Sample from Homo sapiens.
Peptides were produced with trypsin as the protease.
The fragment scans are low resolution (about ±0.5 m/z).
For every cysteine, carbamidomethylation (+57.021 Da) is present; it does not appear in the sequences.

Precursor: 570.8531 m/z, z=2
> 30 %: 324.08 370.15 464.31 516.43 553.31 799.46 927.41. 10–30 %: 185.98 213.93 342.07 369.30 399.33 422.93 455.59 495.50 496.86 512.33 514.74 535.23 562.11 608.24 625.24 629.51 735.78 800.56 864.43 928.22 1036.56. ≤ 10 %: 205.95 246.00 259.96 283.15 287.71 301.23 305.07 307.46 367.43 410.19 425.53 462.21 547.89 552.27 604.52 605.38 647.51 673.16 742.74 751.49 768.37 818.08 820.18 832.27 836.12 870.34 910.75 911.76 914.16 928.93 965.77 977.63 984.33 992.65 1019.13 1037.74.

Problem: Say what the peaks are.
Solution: 259.96 (y2 +LK) | 516.43 (y4 +E(me)I) | 629.51 (y5 +I) | 799.46 (y7 +GI) | 927.41 (y8 +Q) | 464.31 (y8 2+) | 213.93 (b2 +NV) | 342.07 (b3 +Q) | 399.33 (b4 +G) | 512.33 (b5 +I) | 625.24 (b6 +I) | 768.37 (b7 +E(me)) | 324.08 (b3-H2O) | 608.24 (b6-NH3) | 864.43 (b8-NH3) | 977.63 (b9-NH3) | 185.98 (a2) | 562.11 (prec-H2O 2+) | 800.56 (y7 M+1) | 928.22 (y8 M+1)

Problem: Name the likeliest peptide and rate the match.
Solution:
1) NVQGIIE(me)ILK - highly likely

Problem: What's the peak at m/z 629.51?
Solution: Ion: y5. m/z: 629.51. Corresponds to the last 5 residues (IEILK), charge 1+.

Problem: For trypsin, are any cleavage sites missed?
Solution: Count: 0.